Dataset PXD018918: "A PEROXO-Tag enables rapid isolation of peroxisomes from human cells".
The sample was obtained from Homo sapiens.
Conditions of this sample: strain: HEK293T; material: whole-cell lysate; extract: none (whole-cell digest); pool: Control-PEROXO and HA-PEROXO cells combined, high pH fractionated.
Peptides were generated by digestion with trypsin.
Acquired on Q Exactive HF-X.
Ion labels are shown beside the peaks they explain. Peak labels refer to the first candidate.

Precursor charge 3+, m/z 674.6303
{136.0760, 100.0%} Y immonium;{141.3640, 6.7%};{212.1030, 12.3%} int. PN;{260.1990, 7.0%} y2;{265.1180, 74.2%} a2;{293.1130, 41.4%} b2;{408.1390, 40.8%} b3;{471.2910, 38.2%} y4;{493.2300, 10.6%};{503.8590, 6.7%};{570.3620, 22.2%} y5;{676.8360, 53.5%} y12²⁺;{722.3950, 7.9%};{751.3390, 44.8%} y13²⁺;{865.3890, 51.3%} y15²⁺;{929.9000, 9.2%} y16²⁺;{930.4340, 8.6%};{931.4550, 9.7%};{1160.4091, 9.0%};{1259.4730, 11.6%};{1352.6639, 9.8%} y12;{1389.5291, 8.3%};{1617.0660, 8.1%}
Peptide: YEDIC[+45.9877]PSTHNMDVPNIK
Confidence: secure, 99%
Runners-up: none
Chemical formula: C85H132N22O29S3 | Monoisotopic mass: 2020.8693 Da | Measured neutral mass: 2020.869 Da